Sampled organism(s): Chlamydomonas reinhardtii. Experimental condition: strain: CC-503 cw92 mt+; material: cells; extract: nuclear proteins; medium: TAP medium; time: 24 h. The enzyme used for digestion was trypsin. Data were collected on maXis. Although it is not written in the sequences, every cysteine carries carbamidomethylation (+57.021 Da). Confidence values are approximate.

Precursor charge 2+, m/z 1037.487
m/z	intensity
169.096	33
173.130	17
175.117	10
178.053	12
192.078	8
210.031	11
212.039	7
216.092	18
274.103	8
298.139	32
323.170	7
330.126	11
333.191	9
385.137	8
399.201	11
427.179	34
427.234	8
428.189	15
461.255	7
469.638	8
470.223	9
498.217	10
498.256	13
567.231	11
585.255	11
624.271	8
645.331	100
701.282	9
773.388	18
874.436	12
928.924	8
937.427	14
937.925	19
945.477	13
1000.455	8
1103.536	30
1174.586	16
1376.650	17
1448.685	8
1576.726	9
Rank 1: SLPAEEASDAGTATQPSQSAR
Estimated confidence: 99%
Modifications: none; Molecular formula: C83H136N26O36; Theoretical neutral mass: 2072.9611 Da; Cleavages seen: 12 of 20; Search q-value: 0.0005; Residues the ladder does not order: S1-L2, P3-E5, E6-A7, S8-D9, G11-T12, P16-S17, S19-A20
Peak assignments: int PA 169.096, a2 173.130, y1 175.117, int ASD 274.103, int PAE 298.139, y3 333.191, int PAEE 427.179, y4 461.255, int PAEEA 498.217, b5 498.256, int PAEEAS 585.255, y6 645.331, y7 773.388, y8 874.436, y19-NH3²⁺ 928.924, y19²⁺ 937.427, y19²⁺ 13C 937.925, y9 945.477, y11 1103.536, y12 1174.586, y14 1376.650, y16 1576.726